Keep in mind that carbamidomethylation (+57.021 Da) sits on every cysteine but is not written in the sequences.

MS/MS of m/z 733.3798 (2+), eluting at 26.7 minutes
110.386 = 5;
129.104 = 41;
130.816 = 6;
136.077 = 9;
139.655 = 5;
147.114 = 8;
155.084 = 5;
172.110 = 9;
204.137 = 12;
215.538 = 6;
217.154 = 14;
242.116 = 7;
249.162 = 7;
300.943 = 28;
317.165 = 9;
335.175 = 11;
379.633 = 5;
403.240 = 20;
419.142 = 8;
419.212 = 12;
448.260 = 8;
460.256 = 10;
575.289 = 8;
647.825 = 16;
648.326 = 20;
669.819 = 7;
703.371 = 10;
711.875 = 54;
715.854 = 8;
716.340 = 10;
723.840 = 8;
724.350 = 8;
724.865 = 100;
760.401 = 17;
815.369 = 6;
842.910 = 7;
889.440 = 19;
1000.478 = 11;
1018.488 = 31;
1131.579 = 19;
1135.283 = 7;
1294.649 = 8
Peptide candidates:
#1 [Carbamyl]-KYIEEGKDQQGK	0.90
Modified residues: carbamylation on the N-terminus
Monoisotopic mass: 1464.7209 Da
Matched intensity: 61%
Bonds covered: 10 of 11
From protein: Fructose-1,6-bisphosphate aldolase, class II (fba, A0A2R7ZQQ4)
Protein's organism: Carnobacterium divergens
Residues whose order the peaks leave open: none
Identified fragments: 147.11: y_1+ | 204.14: y_2+ | 460.26: y_4+ | 575.29: y_5+ | 703.37: y_6+ | 760.40: y_7+ | 889.44: y_8+ | 1018.49: y_9+ | 1131.58: y_10+ | 1294.65: y_11+ | 647.83: y_11++ | 172.11: b_1+ | 335.18: b_2+ | 448.26: b_3+ | 129.10: y_1-H2O+ | 1000.48: y_9-H2O+ | 317.17: b_2-H2O+ | 724.87: prec-NH3++ | 136.08: imm Y | 648.33: y_11++ iso1

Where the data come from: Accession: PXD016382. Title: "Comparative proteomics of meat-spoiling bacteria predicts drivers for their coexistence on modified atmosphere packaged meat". Sample conditions: material: bacterial cells; medium: meat simulation medium; time: exponential growth phase. The proteins were cleaved with trypsin. Measured on Q Exactive HF-X (HCD).